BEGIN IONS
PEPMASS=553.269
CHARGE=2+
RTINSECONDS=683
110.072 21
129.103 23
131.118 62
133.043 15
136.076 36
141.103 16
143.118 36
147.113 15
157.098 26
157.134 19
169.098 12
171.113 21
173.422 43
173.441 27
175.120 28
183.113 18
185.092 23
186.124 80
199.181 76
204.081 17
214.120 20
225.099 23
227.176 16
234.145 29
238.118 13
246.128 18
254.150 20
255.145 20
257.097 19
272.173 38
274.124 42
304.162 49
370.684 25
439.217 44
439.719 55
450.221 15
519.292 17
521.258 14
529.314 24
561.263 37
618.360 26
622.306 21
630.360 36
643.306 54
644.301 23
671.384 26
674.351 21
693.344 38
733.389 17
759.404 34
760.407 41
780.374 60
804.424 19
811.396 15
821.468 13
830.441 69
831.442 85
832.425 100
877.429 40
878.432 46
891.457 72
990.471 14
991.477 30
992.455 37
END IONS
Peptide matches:
#1 IC[+57.0215]GTIAADER (99%)
Modifications: carbamidomethylation on C2; Elemental formula: C44H76N14O17S; Theoretical neutral mass: 1104.5234 Da; Cleavages seen: 6 of 9; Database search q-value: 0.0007; Neutral mass: 1104.523 Da; Stretches of unproven order: G3-T4, A6-D8
What each peak is: 175.120: y1; 304.162: y2; 561.263: y5; 674.351: y6; 832.425: y8; 992.455: y9; 274.124: b2; 246.128: a2; 133.043: C(cam) immonium
Further peaks fit a co-eluting peptide: IC[+57.0215]AETGVTPR (2+), giving 272.173: y2; 529.314: y5; 630.360: y6; 759.404: y7; 830.441: y8; 990.471: y9

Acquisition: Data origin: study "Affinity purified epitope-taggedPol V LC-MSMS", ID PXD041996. Sampled organism(s): Arabidopsis thaliana. RNA polymerase V was affinity purified from an Arabidopsis thaliana T87 cell line stably expressing FLAG-tagged NRPE1 and analysed by LC-MS/MS to confirm its subunit composition, supporting a cryo-EM structure of the Pol V elongation complex bound to KTF1. A single run was acquired. Anti-FLAG affinity purification of Pol V from T87 cells, anion exchange, filter-aided urea/IAA processing, trypsin digestion; C18 nanoLC 60 min gradient, Q Exactive data-dependent top 10 HCD. The sample: strain: T87 cell line; material: cultured cells; genotype: stably expressing 3xFLAG-10xHis-NRPE1 and GFP; extract: anti-FLAG affinity purified Pol V complex; medium: JPL3 medium. The digesting enzyme was trypsin. Fragmentation by HCD; spectra measured on Q Exactive.